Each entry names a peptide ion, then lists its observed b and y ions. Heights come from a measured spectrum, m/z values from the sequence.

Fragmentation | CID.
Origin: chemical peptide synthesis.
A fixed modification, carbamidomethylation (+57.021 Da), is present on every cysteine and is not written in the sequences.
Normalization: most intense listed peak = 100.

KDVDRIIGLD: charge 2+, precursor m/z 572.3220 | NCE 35
```
pic 505.803 / 100 (b9(2+))
pic 1015.542 / 43 (y9)
pic 420.751 / 28 (b7(2+))
pic 840.494 / 27 (b7)
pic 449.261 / 26 (b8(2+))
pic 900.515 / 25 (y8)
pic 686.420 / 20 (y6)
pic 458.225 / 14 (b4)
pic 727.410 / 14 (b6)
pic 897.515 / 12 (b8)
pic 801.446 / 10 (y7)
pic 417.234 / 7 (y4)
pic 244.129 / 5 (b2)
pic 304.150 / 5 (y3)
pic 614.326 / 5 (b5)
pic 247.129 / 4 (y2)
pic 364.208 / 4 (b6(2+))
pic 343.198 / 3 (b3)
pic 530.318 / 2 (y5)
pic 1010.599 / 2 (b9)
pic 307.666 / 1 (b5(2+))
pic 401.227 / 1 (y7(2+))
```

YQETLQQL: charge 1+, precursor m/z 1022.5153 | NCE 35
```
pic 891.421 / 100 (b7)
pic 763.362 / 67 (b6)
pic 635.304 / 38 (b5)
pic 731.393 / 14 (y6)
pic 388.219 / 11 (y3)
pic 602.351 / 11 (y5)
pic 421.172 / 8 (b3)
pic 522.219 / 7 (b4)
pic 501.303 / 6 (y4)
pic 859.452 / 3 (y7)
pic 292.129 / 1 (b2)
```

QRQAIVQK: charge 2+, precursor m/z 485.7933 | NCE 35
```
pic 696.415 / 100 (b6)
pic 597.347 / 74 (b5)
pic 824.474 / 71 (b7)
pic 374.240 / 32 (y3)
pic 413.226 / 21 (b3)
pic 275.171 / 18 (y2)
pic 147.113 / 14 (y1)
pic 244.166 / 14 (y4(2+))
pic 421.764 / 13 (y7(2+))
pic 285.167 / 12 (b2)
pic 299.177 / 12 (b5(2+))
pic 348.711 / 12 (b6(2+))
pic 842.521 / 11 (y7)
pic 558.361 / 8 (y5)
pic 686.420 / 8 (y6)
pic 242.635 / 2 (b4(2+))
pic 343.713 / 2 (y6(2+))
```

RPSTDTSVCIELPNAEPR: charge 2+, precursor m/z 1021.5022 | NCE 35
```
pic 1485.737 / 100 (y13)
pic 1770.833 / 72 (b16)
pic 1246.573 / 54 (b11)
pic 796.431 / 52 (y7)
pic 557.268 / 42 (b5)
pic 1359.657 / 23 (b12)
pic 1788.843 / 21 (y16)
pic 1004.447 / 20 (b9)
pic 1117.531 / 18 (b10)
pic 683.347 / 13 (y6)
pic 925.474 / 13 (y8)
pic 728.859 / 11 (b13(2+))
pic 1885.896 / 11 (y17)
pic 1198.589 / 8 (y10)
pic 844.416 / 6 (b8)
pic 1038.558 / 4 (y9)
pic 1297.657 / 4 (y11)
pic 1384.689 / 4 (y12)
pic 1570.753 / 4 (b14)
pic 1641.790 / 4 (b15)
pic 1701.811 / 4 (y15)
pic 586.294 / 3 (y5)
pic 658.315 / 3 (b6)
pic 1600.764 / 3 (y14)
pic 1867.885 / 3 (b17)
pic 401.214 / 1 (y3)
pic 472.251 / 1 (y4)
pic 599.798 / 1 (y10(2+))
pic 649.332 / 1 (y11(2+))
pic 743.372 / 1 (y13(2+))
pic 745.348 / 1 (b7)
pic 851.409 / 1 (y15(2+))
pic 943.452 / 1 (y17(2+))
```

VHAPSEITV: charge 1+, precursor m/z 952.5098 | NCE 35
```
pic 734.383 / 100 (b7)
pic 645.345 / 81 (y6)
pic 716.383 / 79 (y7)
pic 835.431 / 31 (b8)
pic 621.299 / 23 (b6)
pic 853.441 / 11 (y8)
pic 308.172 / 9 (b3)
pic 492.257 / 3 (b5)
```

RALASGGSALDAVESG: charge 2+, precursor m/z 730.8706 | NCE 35
```
pic 649.839 / 100 (b14(2+))
pic 1169.627 / 67 (b13)
pic 585.317 / 55 (b13(2+))
pic 693.355 / 53 (b15(2+))
pic 535.783 / 40 (b12(2+))
pic 884.495 / 30 (b10)
pic 1070.559 / 30 (b12)
pic 999.522 / 19 (b11)
pic 500.265 / 11 (b11(2+))
pic 771.411 / 11 (b9)
pic 292.114 / 9 (y3)
pic 412.267 / 9 (b4)
pic 577.246 / 8 (y6)
pic 690.330 / 8 (y7)
pic 700.374 / 8 (b8)
pic 499.299 / 6 (b5)
pic 556.320 / 6 (b6)
pic 1049.475 / 6 (y12)
pic 613.342 / 5 (b7)
pic 1298.670 / 5 (b14)
pic 341.230 / 4 (b3)
pic 462.219 / 4 (y5)
pic 962.443 / 4 (y11)
pic 391.182 / 3 (y4)
pic 442.751 / 3 (b10(2+))
pic 1120.512 / 3 (y13)
pic 761.368 / 2 (y8)
pic 848.400 / 2 (y9)
pic 386.209 / 1 (b9(2+))
pic 905.421 / 1 (y10)
```

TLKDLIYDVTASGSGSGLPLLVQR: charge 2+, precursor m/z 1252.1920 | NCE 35
```
pic 725.467 / 100 (y6)
pic 1270.711 / 63 (y13)
pic 1442.796 / 52 (y15)
pic 1183.679 / 51 (y12)
pic 1341.749 / 33 (y14)
pic 1541.865 / 31 (y16)
pic 1061.588 / 30 (b9)
pic 1039.626 / 28 (y10)
pic 962.519 / 27 (b8)
pic 1778.917 / 27 (b18)
pic 1233.672 / 24 (b11)
pic 847.492 / 23 (b7)
pic 895.572 / 23 (y8)
pic 1656.891 / 22 (y17)
pic 1819.955 / 22 (y18)
pic 684.429 / 20 (b6)
pic 1162.635 / 20 (b10)
pic 1126.658 / 19 (y11)
pic 1320.705 / 16 (b12)
pic 982.604 / 14 (y9)
pic 571.345 / 12 (b5)
pic 515.330 / 11 (y4)
pic 1608.812 / 9 (b16)
pic 402.246 / 7 (y3)
pic 838.551 / 6 (y7)
pic 1377.726 / 6 (b13)
pic 1464.758 / 6 (b14)
pic 1933.039 / 6 (y19)
pic 458.261 / 5 (b4)
pic 1165.136 / 4 (b23(2+))
pic 828.949 / 3 (y17(2+))
pic 1201.668 / 3 (y23(2+))
pic 1521.780 / 3 (b15)
pic 628.414 / 2 (y5)
pic 689.367 / 2 (b13(2+))
pic 721.902 / 2 (y15(2+))
pic 833.420 / 2 (b17(2+))
pic 938.489 / 2 (b19(2+))
pic 1051.573 / 2 (b21(2+))
pic 1081.079 / 2 (y21(2+))
pic 1665.833 / 2 (b17)
pic 1989.054 / 2 (b20)
pic 671.378 / 1 (y14(2+))
pic 732.883 / 1 (b14(2+))
pic 804.909 / 1 (b16(2+))
pic 889.962 / 1 (b18(2+))
pic 967.023 / 1 (y19(2+))
pic 995.031 / 1 (b20(2+))
```

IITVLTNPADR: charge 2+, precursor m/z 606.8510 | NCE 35
```
pic 673.326 / 100 (y6)
pic 986.527 / 87 (y9)
pic 572.279 / 69 (y5)
pic 786.410 / 69 (y7)
pic 227.175 / 58 (b2)
pic 458.236 / 42 (y4)
pic 540.376 / 42 (b5)
pic 427.292 / 24 (b4)
pic 641.423 / 24 (b6)
pic 885.479 / 22 (y8)
pic 755.466 / 13 (b7)
pic 328.223 / 11 (b3)
pic 290.146 / 2 (y2)
pic 550.309 / 2 (y10(2+))
```

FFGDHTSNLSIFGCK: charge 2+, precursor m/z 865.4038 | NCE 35
```
pic 1126.556 / 100 (y10)
pic 1025.508 / 98 (y9)
pic 511.233 / 83 (y4)
pic 718.335 / 83 (y13(2+))
pic 632.311 / 63 (y11(2+))
pic 711.349 / 63 (y6)
pic 1219.574 / 51 (b11)
pic 1019.458 / 44 (b9)
pic 1366.643 / 44 (b12)
pic 1263.615 / 41 (y11)
pic 705.299 / 37 (b6)
pic 604.251 / 34 (b5)
pic 364.165 / 32 (y3)
pic 791.870 / 29 (y14(2+))
pic 938.476 / 29 (y8)
pic 624.317 / 27 (y5)
pic 792.331 / 27 (b7)
pic 824.433 / 27 (y7)
pic 1106.490 / 20 (b10)
pic 1435.663 / 17 (y13)
pic 1423.664 / 15 (b13)
pic 712.336 / 12 (b13(2+))
pic 906.374 / 12 (b8)
pic 1583.695 / 12 (b14)
pic 307.143 / 10 (y2)
pic 467.193 / 10 (b4)
pic 689.825 / 10 (y12(2+))
pic 295.144 / 5 (b2)
pic 1378.642 / 5 (y12)
```

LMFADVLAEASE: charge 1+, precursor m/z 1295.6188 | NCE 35
```
pic 1061.534 / 100 (b10)
pic 990.496 / 68 (b9)
pic 1148.566 / 49 (b11)
pic 861.454 / 28 (b8)
pic 790.417 / 20 (b7)
pic 677.333 / 10 (b6)
pic 833.389 / 4 (y8)
pic 619.293 / 3 (y6)
pic 718.362 / 3 (y7)
pic 1051.494 / 3 (y10)
pic 904.426 / 2 (y9)
pic 578.264 / 1 (b5)
```

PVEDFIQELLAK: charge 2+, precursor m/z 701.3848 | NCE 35
```
pic 1205.641 / 100 (y10)
pic 1076.599 / 41 (y9)
pic 814.503 / 39 (y7)
pic 961.572 / 37 (y8)
pic 588.266 / 32 (b5)
pic 441.198 / 28 (b4)
pic 573.361 / 20 (y5)
pic 326.171 / 17 (b3)
pic 444.318 / 16 (y4)
pic 1071.536 / 15 (b9)
pic 958.452 / 13 (b8)
pic 1184.620 / 12 (b10)
pic 331.234 / 11 (y3)
pic 1304.710 / 10 (y11)
pic 829.409 / 9 (b7)
pic 1255.657 / 8 (b11)
pic 218.150 / 5 (y2)
pic 538.803 / 3 (y9(2+))
pic 652.858 / 3 (y11(2+))
pic 407.755 / 2 (y7(2+))
pic 603.324 / 2 (y10(2+))
```

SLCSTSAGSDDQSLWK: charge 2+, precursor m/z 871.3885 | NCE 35
```
pic 1035.474 / 100 (y9)
pic 771.330 / 45 (y14(2+))
pic 1193.543 / 41 (y11)
pic 1106.511 / 40 (y10)
pic 978.453 / 24 (y8)
pic 891.421 / 16 (y7)
pic 1381.623 / 16 (y13)
pic 533.308 / 13 (y4)
pic 333.192 / 11 (y2)
pic 1294.591 / 11 (y12)
pic 1409.585 / 10 (b14)
pic 776.394 / 9 (y6)
pic 1595.664 / 9 (b15)
pic 661.367 / 7 (y5)
pic 707.303 / 7 (b7)
pic 1209.469 / 5 (b12)
pic 361.154 / 4 (b3)
pic 446.276 / 4 (y3)
pic 636.266 / 4 (b6)
pic 764.324 / 4 (b8)
pic 1081.410 / 4 (b11)
pic 827.872 / 3 (y15(2+))
pic 851.356 / 3 (b9)
pic 966.383 / 3 (b10)
pic 1296.501 / 3 (b13)
pic 448.186 / 2 (b4)
pic 549.234 / 2 (b5)
pic 1541.654 / 2 (y14)
```

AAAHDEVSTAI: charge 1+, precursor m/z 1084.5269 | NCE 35
```
pic 953.432 / 100 (b10)
pic 694.315 / 48 (b7)
pic 882.395 / 23 (b9)
pic 595.247 / 14 (b6)
pic 781.348 / 11 (b8)
pic 871.416 / 10 (y8)
pic 942.453 / 7 (y9)
pic 466.204 / 5 (b5)
pic 1013.490 / 2 (y10)
pic 351.178 / 1 (b4)
```